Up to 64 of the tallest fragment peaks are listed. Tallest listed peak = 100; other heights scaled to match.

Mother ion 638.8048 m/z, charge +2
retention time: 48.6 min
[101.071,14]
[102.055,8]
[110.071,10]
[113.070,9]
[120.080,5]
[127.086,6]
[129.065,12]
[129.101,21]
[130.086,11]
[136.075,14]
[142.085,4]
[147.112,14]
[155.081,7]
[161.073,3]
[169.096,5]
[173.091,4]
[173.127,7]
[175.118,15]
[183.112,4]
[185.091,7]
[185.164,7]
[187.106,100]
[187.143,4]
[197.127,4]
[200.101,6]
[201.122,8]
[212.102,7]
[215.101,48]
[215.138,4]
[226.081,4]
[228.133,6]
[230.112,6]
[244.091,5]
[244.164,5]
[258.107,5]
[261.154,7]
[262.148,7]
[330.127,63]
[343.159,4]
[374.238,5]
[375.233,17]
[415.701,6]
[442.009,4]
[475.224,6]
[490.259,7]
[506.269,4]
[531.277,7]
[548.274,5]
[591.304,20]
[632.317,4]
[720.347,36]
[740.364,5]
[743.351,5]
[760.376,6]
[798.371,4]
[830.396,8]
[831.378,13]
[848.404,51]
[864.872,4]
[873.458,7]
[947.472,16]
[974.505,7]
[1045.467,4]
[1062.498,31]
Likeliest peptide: DVDVQETDLSR (prob. 99%)
Mods: none
Calculated mass: 1275.5943 Da
Precursor mass error: +0.6 ppm
Bonds covered: 9 of 10
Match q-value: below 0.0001
Species: Sparus aurata
Measured neutral mass: 1275.595 Da
Fragment assignments: 101.07 is imm Q, 102.06 is imm E, 173.13 is int(LS-CO), 175.12 is y1, 183.11 is int(LS-H2O), 187.11 is a2, 201.12 is int(LS), 215.10 is b2, 228.13 is int(VQ), 230.11 is int(QE-CO), 258.11 is int(QE), 262.15 is y2, 330.13 is b3, 343.16 is int(DVQ), 375.23 is y3, 415.70 is y7-H2O²⁺, 490.26 is y4, 591.30 is y5, 720.35 is y6, 830.40 is y7-H2O, 831.38 is y7-NH3, 848.40 is y7, 947.47 is y8, 1045.47 is y9-NH3, 1062.50 is y9
Looks chimeric with: AGATTLQEELNK (2+), giving 129.07 is b2, 147.11 is y1, 200.10 is b3, 261.15 is y2, 374.24 is y3, 632.32 is y5, 760.38 is y6, 873.46 is y7, 974.51 is y8

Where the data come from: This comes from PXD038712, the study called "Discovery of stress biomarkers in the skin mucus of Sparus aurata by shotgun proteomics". Sample origin: Sparus aurata. Sample details: material: skin mucus; treatment: hypoxia. Digestion was done with trypsin. Run on Q Exactive.